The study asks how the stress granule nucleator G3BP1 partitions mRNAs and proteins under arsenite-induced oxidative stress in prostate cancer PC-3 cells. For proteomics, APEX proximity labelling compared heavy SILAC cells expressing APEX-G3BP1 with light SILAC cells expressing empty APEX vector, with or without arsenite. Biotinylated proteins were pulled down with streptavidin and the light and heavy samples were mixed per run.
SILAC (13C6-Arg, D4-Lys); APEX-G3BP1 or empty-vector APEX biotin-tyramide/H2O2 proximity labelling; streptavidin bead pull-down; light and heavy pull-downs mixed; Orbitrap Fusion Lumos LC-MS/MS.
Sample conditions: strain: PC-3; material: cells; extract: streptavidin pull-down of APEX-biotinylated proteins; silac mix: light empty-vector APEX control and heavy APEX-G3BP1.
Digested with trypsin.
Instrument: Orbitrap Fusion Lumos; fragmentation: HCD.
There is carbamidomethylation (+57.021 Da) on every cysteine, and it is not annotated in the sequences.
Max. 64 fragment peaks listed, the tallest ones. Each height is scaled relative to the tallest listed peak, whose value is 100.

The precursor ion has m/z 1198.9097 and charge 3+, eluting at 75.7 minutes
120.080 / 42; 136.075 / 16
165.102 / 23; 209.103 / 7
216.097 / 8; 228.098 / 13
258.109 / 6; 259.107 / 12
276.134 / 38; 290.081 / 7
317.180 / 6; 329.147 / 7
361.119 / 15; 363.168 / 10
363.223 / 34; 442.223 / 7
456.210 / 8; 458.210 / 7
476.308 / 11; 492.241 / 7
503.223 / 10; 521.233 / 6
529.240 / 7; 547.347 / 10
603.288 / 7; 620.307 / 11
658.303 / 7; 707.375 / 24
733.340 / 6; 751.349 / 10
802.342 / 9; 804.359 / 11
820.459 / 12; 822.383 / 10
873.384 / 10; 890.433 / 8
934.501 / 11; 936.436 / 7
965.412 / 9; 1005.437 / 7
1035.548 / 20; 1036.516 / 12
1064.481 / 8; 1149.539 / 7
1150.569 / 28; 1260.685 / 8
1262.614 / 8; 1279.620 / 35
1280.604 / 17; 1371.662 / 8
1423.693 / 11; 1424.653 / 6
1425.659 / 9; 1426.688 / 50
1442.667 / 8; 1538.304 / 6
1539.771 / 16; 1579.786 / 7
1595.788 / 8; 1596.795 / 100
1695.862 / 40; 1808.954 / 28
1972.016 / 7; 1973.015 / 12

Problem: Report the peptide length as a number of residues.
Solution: A total of 32 residues.

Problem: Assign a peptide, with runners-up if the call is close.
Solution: FQSSAVMALQEACEAYLVGLFEDTNLCAIHAK[Label:13C(6)15N(2)]
Confidence: 0.99
Alternatives: n/a

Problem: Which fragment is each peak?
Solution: 1596.795 y14; 1426.688 y12; 120.080 immonium F; 1695.862 y15; 276.134 b2; 1279.620 y11; 363.223 y3; 1808.954 y16; 1150.569 y10; 707.375 y6; 1035.548 y9; 1539.771 y13; 136.075 immonium Y; 361.119 internal-EAC; 1973.015 y17 M+1; 820.459 y7; 259.107 b2-NH3; 620.307 b6; 476.308 y4; 934.501 y8; 363.168 b3; 822.383 b8; 751.349 b7; 503.223 b5-H2O; 547.347 y5; 216.097 internal-QS; 209.103 internal-HA; 329.147 internal-QEA; 290.081 internal-CE; 1972.016 y17; 258.109 internal-QE; 733.340 b7-H2O; 521.233 b5

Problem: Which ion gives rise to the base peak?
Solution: m/z 1596.795 represents y14, namely the last 14 residues (GLFEDTNLCAIHAK), charge 1+.